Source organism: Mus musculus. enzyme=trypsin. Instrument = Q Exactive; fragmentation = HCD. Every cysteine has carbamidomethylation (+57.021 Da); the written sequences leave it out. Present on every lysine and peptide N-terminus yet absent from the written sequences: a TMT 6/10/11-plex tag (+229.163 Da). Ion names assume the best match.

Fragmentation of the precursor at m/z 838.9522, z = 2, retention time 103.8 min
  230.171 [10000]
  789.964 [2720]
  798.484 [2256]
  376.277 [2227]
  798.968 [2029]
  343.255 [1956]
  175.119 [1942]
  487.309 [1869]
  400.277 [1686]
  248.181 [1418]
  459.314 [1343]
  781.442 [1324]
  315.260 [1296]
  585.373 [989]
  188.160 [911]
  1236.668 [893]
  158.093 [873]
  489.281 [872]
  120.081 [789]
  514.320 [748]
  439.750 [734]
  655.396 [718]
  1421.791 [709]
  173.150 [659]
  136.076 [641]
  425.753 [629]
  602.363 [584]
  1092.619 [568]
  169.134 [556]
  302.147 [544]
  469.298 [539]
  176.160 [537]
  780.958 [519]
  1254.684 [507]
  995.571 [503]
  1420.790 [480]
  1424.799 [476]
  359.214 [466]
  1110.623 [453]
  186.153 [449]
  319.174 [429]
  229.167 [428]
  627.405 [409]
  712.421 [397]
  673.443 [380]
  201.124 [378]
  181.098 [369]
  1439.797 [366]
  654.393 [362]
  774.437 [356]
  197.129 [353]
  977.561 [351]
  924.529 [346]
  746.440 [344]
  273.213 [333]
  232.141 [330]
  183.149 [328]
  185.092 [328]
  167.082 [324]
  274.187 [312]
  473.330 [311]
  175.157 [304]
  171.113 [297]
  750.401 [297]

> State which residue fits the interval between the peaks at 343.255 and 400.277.
Subtraction gives 57.022, which matches the residue mass of glycine (G) (57.021).

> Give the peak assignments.
y1-17 158.093
internal SP-18 167.082
internal PV-28 169.134
internal LG 171.113
y1 175.119
internal SP 185.092
internal PV 197.129
internal IS 201.124
whole tag 230.171
y2 232.141
y3-17 302.147
a1 315.260
y3 319.174
b1 343.255
b2 400.277
a3 459.314
b3-18 469.298
b3 487.309
y5 489.281
y6 602.363
a5 627.405
b5 655.396
b6 712.421
b7-98 781.442
parent-98^2 789.964
y8 798.484
y10-98 924.529
b9-98 977.561
y11-98 995.571
y12-98 1092.619
y14-98 1236.668

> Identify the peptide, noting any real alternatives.
LGSPAGS[Phospho]PVLGISGR
Confidence: confident, 99%
Competing matches: n/a

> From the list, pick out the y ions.
y1, y2, y3, y5, y6 and y8.